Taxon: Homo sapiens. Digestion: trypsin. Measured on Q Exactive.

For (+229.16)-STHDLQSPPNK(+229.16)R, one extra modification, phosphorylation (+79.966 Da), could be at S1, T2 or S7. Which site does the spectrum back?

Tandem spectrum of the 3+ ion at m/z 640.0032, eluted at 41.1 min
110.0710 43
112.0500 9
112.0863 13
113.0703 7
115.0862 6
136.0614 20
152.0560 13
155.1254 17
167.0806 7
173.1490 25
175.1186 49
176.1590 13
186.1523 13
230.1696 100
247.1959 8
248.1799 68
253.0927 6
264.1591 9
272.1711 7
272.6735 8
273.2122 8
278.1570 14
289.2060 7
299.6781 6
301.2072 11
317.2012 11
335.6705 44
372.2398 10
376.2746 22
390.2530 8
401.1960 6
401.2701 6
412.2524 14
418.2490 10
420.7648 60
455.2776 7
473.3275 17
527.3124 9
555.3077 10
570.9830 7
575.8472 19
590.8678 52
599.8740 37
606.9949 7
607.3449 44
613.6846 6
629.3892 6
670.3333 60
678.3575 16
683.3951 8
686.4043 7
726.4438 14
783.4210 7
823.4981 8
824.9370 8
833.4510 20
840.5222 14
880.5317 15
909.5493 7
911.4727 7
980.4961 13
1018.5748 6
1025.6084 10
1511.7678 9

For b3²⁺ at 278.1570, b4²⁺ at 335.6705 and b4 at 670.3333, S7 gives a match and placement on T2 gives none. For b3²⁺ at 278.1570, b4²⁺ at 335.6705 and b4 at 670.3333, S7 gives a match and placement on S1 gives none. It is on S7, making the peptide (+229.16)-STHDLQS(+79.97)PPNK(+229.16)R.

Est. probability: 99%
Annotated peaks: 175.1186 is y1, 372.2398 is y4²⁺, 840.5222 is y5, 420.7648 is y5²⁺, 317.2012 is b1, 418.2490 is b2, 555.3077 is b3, 278.1570 is b3²⁺, 670.3333 is b4, 335.6705 is b4²⁺, 783.4210 is b5, 911.4727 is b6, 629.3892 is y3-NH3, 726.4438 is y4-NH3, 823.4981 is y5-NH3, 412.2524 is y5-NH3²⁺, 909.5493 is y6-H3PO4, 455.2776 is y6-H3PO4²⁺, 575.8472 is y8-H3PO4²⁺, 980.4961 is b7-H3PO4, 289.2060 is a1, 390.2530 is a2, 527.3124 is a3, 607.3449 is precursor-H3PO4³⁺, 253.0927 is internal-HD, 110.0710 is immonium H, 112.0863 is immonium R-NH3, 230.1696 is cleaved tag